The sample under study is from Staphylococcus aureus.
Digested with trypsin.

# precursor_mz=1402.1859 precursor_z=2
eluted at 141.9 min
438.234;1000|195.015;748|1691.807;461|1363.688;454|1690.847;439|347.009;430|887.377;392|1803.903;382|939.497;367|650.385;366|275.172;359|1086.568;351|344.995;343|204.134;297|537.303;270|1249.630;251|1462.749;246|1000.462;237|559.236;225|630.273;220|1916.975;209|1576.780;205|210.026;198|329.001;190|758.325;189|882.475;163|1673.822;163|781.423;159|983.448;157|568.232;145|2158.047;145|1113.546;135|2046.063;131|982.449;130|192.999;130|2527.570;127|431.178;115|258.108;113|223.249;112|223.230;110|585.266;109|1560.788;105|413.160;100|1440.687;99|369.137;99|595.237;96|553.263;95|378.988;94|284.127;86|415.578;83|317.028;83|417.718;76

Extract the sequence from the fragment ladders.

Since the precursor at m/z 1402.1859 has charge 2+, its neutral mass is 2802.357 Da.

y ladder, read from the C-terminal end, beginning with water plus a proton (19.018):
y2 204.134: +185.116 = a gap consistent with G + K
y3 275.172: +71.038 = A
y4 438.234: +163.062 = Y
y5 537.303: +99.069 = V
y6 650.385: +113.082 = L/I
y7 781.423: +131.038 = M
y8 882.475: +101.052 = T
y9 939.497: +57.022 = G
y10 1086.568: +147.071 = F
y11 1249.630: +163.062 = Y
y12 1363.688: +114.058 = N
y13 1462.749: +99.061 = V
y14 1576.780: +114.031 = N
y16 1803.903: +227.123 = a gap consistent with A + R, or L/I + N, or Q + V
y17 1916.975: +113.072 = L/I
From the last y ion to the intact peptide (MH+): 886.39 = residues left unassigned

b ladder, read from the N-terminal end, beginning with a proton (1.007):
b? 431.178: +430.171 = residues left unassigned
b? 559.236: +128.058 = Q
b? 630.273: +71.037 = A
b? 758.325: +128.052 = Q
b? 887.377: +129.052 = E
b? 1000.462: +113.085 = L/I
b? 1113.546: +113.084 = L/I
b? 1440.687: +327.141 = residues left unassigned

The complement of y 1576.780 lies 114.05 from b 1113.546: N

Sequence with mass gaps: [gap 430.171]QAQELLNNVNYFGTMLVYA[gap 185.116]. I and L are not distinguished.

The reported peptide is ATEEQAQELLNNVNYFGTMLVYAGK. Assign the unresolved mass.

430.171 = ATEE (calculated 430.170)
185.116 = GK (calculated 185.116)
Its calculated mass is 2802.353 Da, and the precursor gives 2802.357.

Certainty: confident
Peak annotations:
204.134 → y2
258.108 → int EQ
275.172 → y3
284.127 → b3-18
413.160 → b4-18
431.178 → b4
438.234 → y4
537.303 → y5
559.236 → b5
630.273 → b6
650.385 → y6
758.325 → b7
781.423 → y7
882.475 → y8
887.377 → b8
939.497 → y9
982.449 → b9-18
983.448 → b9-17
1000.462 → b9
1086.568 → y10
1113.546 → b10
1249.630 → y11
1363.688 → y12
1440.687 → b13
1462.749 → y13
1576.780 → y14
1673.822 → y15-17
1690.847 → y15
1803.903 → y16
1916.975 → y17
2046.063 → y18